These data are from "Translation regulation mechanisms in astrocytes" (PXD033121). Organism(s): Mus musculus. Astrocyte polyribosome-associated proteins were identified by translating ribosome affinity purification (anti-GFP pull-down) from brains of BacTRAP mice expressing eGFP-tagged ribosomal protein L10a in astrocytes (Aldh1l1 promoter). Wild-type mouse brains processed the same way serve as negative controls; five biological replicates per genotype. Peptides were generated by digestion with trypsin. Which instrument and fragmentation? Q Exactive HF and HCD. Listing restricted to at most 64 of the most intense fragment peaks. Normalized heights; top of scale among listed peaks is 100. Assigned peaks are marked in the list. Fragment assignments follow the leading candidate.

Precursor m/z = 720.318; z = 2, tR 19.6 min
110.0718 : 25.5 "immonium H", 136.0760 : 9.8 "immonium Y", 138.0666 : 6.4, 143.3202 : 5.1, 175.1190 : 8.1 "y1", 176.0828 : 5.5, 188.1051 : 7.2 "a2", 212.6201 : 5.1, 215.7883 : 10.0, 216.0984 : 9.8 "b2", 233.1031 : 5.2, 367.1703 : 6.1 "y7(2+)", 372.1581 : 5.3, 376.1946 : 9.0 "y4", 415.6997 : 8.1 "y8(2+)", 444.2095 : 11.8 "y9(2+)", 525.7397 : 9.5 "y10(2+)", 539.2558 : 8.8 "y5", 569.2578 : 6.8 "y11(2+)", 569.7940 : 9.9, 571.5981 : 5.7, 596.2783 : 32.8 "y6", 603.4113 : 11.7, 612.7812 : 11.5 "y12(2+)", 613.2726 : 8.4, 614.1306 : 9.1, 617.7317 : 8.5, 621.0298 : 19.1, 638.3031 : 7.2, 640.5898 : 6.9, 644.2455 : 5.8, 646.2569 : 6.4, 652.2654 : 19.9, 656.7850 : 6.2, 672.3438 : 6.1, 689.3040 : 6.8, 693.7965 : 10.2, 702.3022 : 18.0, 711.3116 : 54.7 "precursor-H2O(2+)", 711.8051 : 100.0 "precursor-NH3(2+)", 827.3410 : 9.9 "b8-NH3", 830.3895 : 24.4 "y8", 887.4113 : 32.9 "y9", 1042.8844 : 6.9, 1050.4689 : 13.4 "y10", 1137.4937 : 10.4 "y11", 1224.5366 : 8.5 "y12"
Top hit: QSSSYGPHGYGSGR
Estimated probability: 99%
Competing matches: none
Modifications: none
Explained intensity: 66%
Bond coverage: 10 of 13
Measured neutral mass: 1438.621 Da
Order taken from the database: Q1-S2, G11-G13